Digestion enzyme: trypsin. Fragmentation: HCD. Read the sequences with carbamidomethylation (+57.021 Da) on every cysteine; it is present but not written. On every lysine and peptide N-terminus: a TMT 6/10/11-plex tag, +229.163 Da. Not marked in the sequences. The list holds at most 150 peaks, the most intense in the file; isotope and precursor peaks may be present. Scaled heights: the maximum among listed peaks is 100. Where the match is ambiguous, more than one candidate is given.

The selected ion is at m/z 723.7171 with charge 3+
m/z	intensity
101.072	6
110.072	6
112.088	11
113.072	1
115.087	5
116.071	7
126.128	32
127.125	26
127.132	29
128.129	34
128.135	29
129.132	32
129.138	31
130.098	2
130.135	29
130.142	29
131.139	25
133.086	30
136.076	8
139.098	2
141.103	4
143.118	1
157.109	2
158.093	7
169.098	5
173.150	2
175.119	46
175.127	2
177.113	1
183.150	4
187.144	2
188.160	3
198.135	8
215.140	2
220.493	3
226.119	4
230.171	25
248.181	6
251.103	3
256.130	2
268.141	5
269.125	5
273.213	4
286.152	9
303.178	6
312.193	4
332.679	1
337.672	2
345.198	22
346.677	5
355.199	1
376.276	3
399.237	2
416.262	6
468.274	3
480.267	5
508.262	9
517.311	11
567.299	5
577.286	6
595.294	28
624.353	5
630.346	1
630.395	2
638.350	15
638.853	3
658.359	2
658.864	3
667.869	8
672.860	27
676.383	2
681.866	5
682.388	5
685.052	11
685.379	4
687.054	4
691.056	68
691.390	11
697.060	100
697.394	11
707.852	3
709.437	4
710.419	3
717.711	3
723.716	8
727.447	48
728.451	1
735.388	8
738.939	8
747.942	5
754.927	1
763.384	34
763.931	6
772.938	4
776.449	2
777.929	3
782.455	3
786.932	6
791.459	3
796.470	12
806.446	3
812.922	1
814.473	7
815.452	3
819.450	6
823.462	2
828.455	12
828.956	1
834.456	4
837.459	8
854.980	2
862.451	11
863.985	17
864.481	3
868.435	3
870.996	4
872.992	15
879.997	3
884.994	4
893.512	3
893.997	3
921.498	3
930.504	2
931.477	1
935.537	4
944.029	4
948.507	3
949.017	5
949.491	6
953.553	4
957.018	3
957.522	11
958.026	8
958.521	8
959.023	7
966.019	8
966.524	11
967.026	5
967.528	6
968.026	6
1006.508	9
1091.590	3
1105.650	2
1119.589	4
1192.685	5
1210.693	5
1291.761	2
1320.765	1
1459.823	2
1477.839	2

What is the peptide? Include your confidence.
DYSPAVSGLRS(ph)PITIQR
Confidence: 0.99

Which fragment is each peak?
691.056 is precursor-H3PO4 3+; 727.447 is y6; 175.119 is y1; 763.384 is b5; 128.129 is reporter ion; 126.128 is reporter ion; 129.132 is reporter ion; 129.138 is reporter ion; 130.142 is reporter ion; 128.135 is reporter ion; 130.135 is reporter ion; 127.132 is reporter ion; 595.294 is b3; 672.860 is b11-H3PO4 2+; 127.125 is reporter ion; 230.171 is whole tag; 131.139 is reporter ion; 345.198 is b1; 863.985 is y16-H3PO4 2+; 638.350 is b10 2+; 828.455 is b14-H3PO4 2+; 796.470 is y7-H3PO4; 691.390 is precursor-H3PO4 3+ iso1; 112.088 is immonium R-NH3; 862.451 is b6; 517.311 is y4; 508.262 is b2; 1006.508 is b8; 286.152 is y2-NH3; 136.076 is immonium Y; 723.716 is precursor 3+; 735.388 is a5; 738.939 is y14-H3PO4 2+; 158.093 is y1-NH3; 101.072 is immonium Q; 416.262 is y3; 303.178 is y2; 949.491 is b7; 577.286 is b3-H2O; 567.299 is a3; 949.017 is b16-H3PO4 2+; 169.098 is internal-PA; 480.267 is a2; 141.103 is internal-PA-CO; 834.456 is a6; 709.437 is y6-H2O; 884.994 is b15-H3PO4 2+; 1119.589 is b9; 312.193 is internal-PIT; 710.419 is y6-NH3; 717.711 is precursor-H2O 3+; 777.929 is b13-H3PO4 2+; 868.435 is b14-H2O 2+; 638.853 is b10 2+ iso1; 1091.590 is a9; 864.481 is y16-H3PO4 2+ iso1; 782.455 is y15-H3PO4 2+; 251.103 is internal-YS; 630.395 is y5; 256.130 is internal-SPA; 399.237 is y3-NH3; 215.140 is internal-IT; 157.109 is y1-H2O; 187.144 is internal-IT-CO; 355.199 is internal-SPAV; 931.477 is b7-H2O; 728.451 is y6 iso1; 828.956 is b14-H3PO4 2+ iso1

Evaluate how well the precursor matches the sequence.
A theoretical m/z of 723.7137 puts the error at +4.7 ppm.